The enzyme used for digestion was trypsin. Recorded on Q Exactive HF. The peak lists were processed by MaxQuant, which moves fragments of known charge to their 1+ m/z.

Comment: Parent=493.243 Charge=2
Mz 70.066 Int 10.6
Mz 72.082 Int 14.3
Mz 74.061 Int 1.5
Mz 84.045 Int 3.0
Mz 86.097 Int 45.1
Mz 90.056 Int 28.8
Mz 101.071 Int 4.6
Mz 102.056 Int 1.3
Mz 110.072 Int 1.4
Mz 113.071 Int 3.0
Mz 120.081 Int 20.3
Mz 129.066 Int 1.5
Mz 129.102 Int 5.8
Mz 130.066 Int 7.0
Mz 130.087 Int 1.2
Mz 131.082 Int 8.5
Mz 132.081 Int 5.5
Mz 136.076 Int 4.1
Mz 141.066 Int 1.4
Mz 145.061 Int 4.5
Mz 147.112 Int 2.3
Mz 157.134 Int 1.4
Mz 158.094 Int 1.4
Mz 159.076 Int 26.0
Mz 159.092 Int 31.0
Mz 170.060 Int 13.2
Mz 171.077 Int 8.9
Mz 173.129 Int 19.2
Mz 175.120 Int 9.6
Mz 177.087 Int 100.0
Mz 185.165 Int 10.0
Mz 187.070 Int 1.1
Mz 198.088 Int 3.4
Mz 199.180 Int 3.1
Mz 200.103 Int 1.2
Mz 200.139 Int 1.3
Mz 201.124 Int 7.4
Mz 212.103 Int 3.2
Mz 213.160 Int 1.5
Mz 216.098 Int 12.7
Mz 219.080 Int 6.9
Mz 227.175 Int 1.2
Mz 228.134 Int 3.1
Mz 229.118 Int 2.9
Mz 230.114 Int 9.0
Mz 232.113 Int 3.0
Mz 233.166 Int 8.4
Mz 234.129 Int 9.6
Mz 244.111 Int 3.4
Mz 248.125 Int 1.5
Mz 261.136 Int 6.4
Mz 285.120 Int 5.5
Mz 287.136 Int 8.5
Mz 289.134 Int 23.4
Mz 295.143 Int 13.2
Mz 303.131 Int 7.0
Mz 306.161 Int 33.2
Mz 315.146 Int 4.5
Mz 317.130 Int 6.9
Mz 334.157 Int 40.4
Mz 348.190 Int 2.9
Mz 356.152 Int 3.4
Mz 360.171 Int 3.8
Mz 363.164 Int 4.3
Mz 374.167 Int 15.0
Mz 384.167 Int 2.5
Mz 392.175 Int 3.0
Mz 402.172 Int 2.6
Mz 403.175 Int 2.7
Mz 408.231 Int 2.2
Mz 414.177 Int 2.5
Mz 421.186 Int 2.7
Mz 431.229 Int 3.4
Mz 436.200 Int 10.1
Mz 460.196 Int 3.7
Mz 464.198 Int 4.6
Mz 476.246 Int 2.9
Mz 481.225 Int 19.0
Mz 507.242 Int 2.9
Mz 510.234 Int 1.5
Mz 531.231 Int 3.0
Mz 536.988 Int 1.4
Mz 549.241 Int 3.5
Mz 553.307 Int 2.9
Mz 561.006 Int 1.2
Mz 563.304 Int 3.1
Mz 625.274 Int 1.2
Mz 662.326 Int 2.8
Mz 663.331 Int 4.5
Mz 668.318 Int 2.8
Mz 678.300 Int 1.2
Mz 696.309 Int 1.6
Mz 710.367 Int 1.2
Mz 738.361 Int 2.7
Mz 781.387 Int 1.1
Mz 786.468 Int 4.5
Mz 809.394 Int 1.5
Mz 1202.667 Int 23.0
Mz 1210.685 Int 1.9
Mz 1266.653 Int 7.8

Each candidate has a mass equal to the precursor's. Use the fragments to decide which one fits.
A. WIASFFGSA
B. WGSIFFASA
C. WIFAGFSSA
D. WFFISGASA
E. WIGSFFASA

Answer: D

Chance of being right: 99%
Labelled peaks:
- y1+, 90.056
- y2+, 177.087
- y3+, 248.125
- y5+, 392.175
- b2+, 334.157
- b3+, 481.225
- b6+, 738.361
- b7+, 809.394
- y2-H2O+, 159.076
- y3-H2O+, 230.114
- y4-H2O+, 287.136
- y5-H2O+, 374.167
- y8-H2O+, 781.387
- b5-H2O+, 663.331
- a2+, 306.161
- a6+, 710.367
- internal GA-CO, 101.071
- internal GA, 129.066
- internal SG, 145.061
- internal IS-CO, 173.129
- internal SGA-H2O, 198.088
- internal IS, 201.124
- internal SGA, 216.098
- internal FF, 295.143
- internal SGAS, 303.131
- internal FIS, 348.190
- internal FFI, 408.231
- Imm-L/I, 86.097
- Imm-F, 120.081
- Imm-W, 159.092